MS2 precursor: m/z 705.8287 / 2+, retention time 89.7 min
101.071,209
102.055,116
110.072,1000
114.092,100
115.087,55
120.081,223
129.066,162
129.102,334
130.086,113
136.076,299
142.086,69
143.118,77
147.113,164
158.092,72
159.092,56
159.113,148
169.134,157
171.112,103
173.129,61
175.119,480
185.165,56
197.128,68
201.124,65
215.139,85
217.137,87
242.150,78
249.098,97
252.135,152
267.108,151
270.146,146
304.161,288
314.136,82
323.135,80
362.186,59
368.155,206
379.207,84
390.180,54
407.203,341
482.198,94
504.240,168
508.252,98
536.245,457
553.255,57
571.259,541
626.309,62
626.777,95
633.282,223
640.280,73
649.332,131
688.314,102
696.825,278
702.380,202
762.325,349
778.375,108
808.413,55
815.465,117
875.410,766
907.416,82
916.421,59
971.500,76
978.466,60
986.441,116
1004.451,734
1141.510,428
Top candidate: [Formyl]-IQHELEEAEER (low); alternatively [Formyl]-LQHELEEAEER (low)
These differ only by I and L, which have the same mass.
Assigned peaks (first sequence): 101.071 is imm. Q; 102.055 is imm. E; 110.072 is imm. H; 114.092 is a1; 142.086 is b1; 158.092 is y1-NH3; 175.119 is y1; 242.150 is a2; 249.098 is int(HE-H2O); 252.135 is b2-H2O; 267.108 is int(HE); 270.146 is b2; 304.161 is y2; 379.207 is a3; 390.180 is b3-NH3; 407.203 is b3; 504.240 is y4; 508.252 is a4; 536.245 is b4; 571.259 is y9 2+; 626.777 is y10-NH3 2+; 633.282 is y5; 649.332 is b5; 696.825 is precursor-H2O 2+; 762.325 is y6; 778.375 is b6; 875.410 is y7; 907.416 is b7; 986.441 is y8-H2O; 1004.451 is y8; 1141.510 is y9

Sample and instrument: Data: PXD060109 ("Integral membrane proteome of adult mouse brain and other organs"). Biological source: Mus musculus. Conditions of this sample: genotype: wild type; material: skeletal muscle; extract: integral membrane fraction (carbonate-extracted); time: adult. Peptides were generated by digestion with trypsin.